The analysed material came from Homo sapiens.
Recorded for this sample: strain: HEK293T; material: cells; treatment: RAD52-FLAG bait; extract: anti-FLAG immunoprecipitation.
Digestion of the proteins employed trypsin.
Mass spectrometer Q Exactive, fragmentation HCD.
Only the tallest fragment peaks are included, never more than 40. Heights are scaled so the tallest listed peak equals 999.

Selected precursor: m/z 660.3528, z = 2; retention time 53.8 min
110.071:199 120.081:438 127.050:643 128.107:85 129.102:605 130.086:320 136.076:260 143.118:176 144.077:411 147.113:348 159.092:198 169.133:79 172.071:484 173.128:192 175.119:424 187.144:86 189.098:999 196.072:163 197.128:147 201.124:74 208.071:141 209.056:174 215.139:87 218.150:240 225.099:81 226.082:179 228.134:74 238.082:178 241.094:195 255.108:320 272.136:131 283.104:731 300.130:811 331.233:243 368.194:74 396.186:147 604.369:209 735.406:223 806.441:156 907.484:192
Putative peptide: [Carbamidomethyl]-NQLTAMSSVLAK - moderate
Annotation:
147.113  y1
218.150  y2
331.233  y3
604.369  y6
735.406  y7
806.441  y8
907.484  y9
172.071  b1
300.130  b2
129.102  y1-H2O
130.086  y1-NH3
201.124  y2-NH3
283.104  b2-NH3
396.186  b3-NH3
144.077  a1
272.136  a2
187.144  int. LT-CO
197.128  int. LT-H2O
215.139  int. LT